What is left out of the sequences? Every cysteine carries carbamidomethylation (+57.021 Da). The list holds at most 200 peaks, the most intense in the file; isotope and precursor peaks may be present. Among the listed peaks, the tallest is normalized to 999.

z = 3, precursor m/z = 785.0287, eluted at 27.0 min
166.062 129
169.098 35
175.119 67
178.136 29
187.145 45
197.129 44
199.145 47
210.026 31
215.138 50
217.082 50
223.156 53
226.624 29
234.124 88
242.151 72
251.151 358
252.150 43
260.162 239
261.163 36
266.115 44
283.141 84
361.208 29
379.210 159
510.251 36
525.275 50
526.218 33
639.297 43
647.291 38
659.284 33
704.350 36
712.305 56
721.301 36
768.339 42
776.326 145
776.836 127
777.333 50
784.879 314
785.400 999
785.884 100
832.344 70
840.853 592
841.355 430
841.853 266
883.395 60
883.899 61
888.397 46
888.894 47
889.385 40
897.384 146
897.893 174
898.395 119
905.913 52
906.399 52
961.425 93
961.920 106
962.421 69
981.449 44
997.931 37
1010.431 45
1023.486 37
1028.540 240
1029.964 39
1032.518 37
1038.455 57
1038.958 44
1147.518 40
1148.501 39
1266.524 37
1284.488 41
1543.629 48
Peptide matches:
* IHQMEENQHSTSEELQATLQ	very strong, 99%
Mods: none | Elemental formula: C96H153N29O38S | Monoisotopic mass: 2352.0652 Da | Error: -0.4 ppm | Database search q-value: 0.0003 | From protein: Cytospin-A (SPECC1L, Q69YQ0) | Cleavage: one end was not made by the enzyme | Order taken from the database: I1-H2, N7-Q8, H9-E13, L19-Q20
What each peak is: {"187.145": "internal TL-CO", "197.129": "internal TL-H2O", "215.138": "internal TL", "217.082": "internal SE", "223.156": "a_2", "242.151": "y_2-H2O", "251.151": "b_2", "260.162": "y_2", "261.163": "y_2 isotope", "361.208": "y_3", "379.210": "b_3", "510.251": "b_4", "639.297": "b_5", "659.284": "b_11-H2O 2+", "768.339": "b_6", "776.326": "b_13 2+", "832.344": "b_14-NH3 2+", "840.853": "b_14 2+", "841.355": "b_14 2+ isotope", "841.853": "b_14 2+ 2nd isotope", "888.397": "b_15-H2O 2+", "888.894": "b_15-H2O 2+ isotope", "897.384": "b_15 2+", "897.893": "b_15 2+ isotope", "898.395": "b_15 2+ 2nd isotope", "961.425": "b_16 2+", "961.920": "b_16 2+ isotope", "962.421": "b_16 2+ 2nd isotope", "1010.431": "b_8", "1038.455": "b_18-H2O 2+", "1038.958": "b_18-H2O 2+ isotope"}

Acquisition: Species of origin: Homo sapiens. Sample conditions: strain: HEK293T; material: cells; genotype: overexpression of GFP-USF2; treatment: GFP-Trap pull-down (bait GFP-USF2); extract: GFP-Trap eluate. Protein cleavage by trypsin. Measured on Orbitrap Exploris 240 (HCD).